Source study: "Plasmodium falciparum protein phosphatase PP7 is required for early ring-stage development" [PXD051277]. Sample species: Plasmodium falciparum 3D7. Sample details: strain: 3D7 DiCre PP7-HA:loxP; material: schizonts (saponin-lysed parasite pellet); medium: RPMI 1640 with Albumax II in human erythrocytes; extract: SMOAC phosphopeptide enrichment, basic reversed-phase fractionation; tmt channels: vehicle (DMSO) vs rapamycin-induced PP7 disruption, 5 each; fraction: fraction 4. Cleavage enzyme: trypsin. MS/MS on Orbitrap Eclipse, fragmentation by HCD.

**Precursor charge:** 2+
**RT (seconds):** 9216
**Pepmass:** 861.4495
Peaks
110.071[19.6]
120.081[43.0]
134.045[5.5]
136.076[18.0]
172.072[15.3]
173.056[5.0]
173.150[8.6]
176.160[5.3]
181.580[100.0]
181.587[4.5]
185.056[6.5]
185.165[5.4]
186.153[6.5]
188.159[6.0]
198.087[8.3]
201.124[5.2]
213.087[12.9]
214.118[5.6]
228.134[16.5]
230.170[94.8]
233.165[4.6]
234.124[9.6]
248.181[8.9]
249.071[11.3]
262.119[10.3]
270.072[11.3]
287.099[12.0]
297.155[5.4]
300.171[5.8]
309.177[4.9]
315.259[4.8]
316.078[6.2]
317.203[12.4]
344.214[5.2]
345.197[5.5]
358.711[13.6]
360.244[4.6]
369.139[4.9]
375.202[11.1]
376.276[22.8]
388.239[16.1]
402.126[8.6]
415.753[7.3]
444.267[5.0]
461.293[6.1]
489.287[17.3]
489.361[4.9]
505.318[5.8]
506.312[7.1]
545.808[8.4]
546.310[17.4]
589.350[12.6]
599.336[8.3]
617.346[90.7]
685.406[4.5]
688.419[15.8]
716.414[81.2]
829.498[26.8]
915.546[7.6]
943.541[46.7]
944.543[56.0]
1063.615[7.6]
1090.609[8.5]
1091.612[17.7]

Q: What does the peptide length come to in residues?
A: 14 residues in total.

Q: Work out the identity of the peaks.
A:
| m/z | ion |
|---|---|
| 134.045 | y1+ +D |
| 249.071 | y2+ +D |
| 317.203 | b1+ +(tmt)-S |
| 388.239 | b2+ +A |
| 489.287 | b3+ +T |
| 617.346 | b4+ +Q |
| 716.414 | b5+ +V |
| 829.498 | b6+ +L |
| 943.541 | b7+ +N |
| 1090.609 | b8+ +F |
| 402.126 | y4-H2O+ |
| 599.336 | b4-H2O+ |
| 360.244 | a2+ |
| 461.293 | a3+ |
| 589.350 | a4+ |
| 688.419 | a5+ |
| 915.546 | a7+ |
| 287.099 | int. NGD |
| 375.202 | int. LNF |
| 120.081 | imm. F |
| 230.170 | tag ion |
| 944.543 | b7+ M+1 |

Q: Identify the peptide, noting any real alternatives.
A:
- (tmt)-SATQVLNFLVNGDD (prob. 0.99)